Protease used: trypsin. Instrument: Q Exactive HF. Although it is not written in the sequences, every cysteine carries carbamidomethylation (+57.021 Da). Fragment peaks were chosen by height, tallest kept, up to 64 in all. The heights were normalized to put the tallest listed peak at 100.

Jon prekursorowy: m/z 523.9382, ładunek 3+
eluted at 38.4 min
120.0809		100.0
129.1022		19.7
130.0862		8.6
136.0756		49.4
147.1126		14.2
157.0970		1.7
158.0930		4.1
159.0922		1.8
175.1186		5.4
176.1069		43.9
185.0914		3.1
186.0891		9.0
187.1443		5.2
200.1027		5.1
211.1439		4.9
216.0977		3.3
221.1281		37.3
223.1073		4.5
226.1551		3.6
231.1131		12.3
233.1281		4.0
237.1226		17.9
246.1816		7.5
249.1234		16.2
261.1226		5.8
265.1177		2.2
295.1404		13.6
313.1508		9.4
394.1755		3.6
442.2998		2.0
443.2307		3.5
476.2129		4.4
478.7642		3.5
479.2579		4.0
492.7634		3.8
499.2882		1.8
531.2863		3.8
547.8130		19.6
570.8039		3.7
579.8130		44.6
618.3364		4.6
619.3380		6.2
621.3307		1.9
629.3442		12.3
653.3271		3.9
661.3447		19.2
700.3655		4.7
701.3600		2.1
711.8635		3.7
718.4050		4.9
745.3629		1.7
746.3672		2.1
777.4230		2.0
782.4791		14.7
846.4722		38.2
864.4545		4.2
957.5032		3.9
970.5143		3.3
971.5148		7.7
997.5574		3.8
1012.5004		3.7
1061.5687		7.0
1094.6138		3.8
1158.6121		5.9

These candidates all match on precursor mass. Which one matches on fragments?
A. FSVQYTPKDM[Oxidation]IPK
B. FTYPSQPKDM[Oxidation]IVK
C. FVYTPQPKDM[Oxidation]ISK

B, sequence FTYPSQPKDM[Oxidation]IVK. Matching b and y ions: 2 for A, 11 for B and 2 for C.

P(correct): 0.99
Labelled peaks: y1 at 147.1126, y2 at 246.1816, y5 at 621.3307, y7 at 846.4722, y9 at 1061.5687, y9^2 at 531.2863, y10 at 1158.6121, y10^2 at 579.8130, y11^2 at 661.3447, y12^2 at 711.8635, b2 at 249.1234, y1-H2O at 129.1022, y1-NH3 at 130.0862, y4-CH4SO at 442.2998, y7-CH4SO at 782.4791, y8-NH3 at 957.5032, y8-H2O^2 at 478.7642, y8-NH3^2 at 479.2579, y9-CH4SO^2 at 499.2882, y10-CH4SO at 1094.6138, y10-CH4SO^2 at 547.8130, y10-H2O^2 at 570.8039, y11-CH4SO^2 at 629.3442, b2-H2O at 231.1131, b3-H2O at 394.1755, a2 at 221.1281, PS-CO internal at 157.0970, PS internal at 185.0914, SQ internal at 216.0977, PK internal at 226.1551, YP-CO internal at 233.1281, TY-CO internal at 237.1226, YP internal at 261.1226, TY internal at 265.1177, PSQ-H2O internal at 295.1404, PSQ internal at 313.1508, YPSQ internal at 476.2129, PSQPKD internal at 653.3271, PKDM[Oxidation]IV internal at 700.3655, immonium F at 120.0809, immonium Y at 136.0756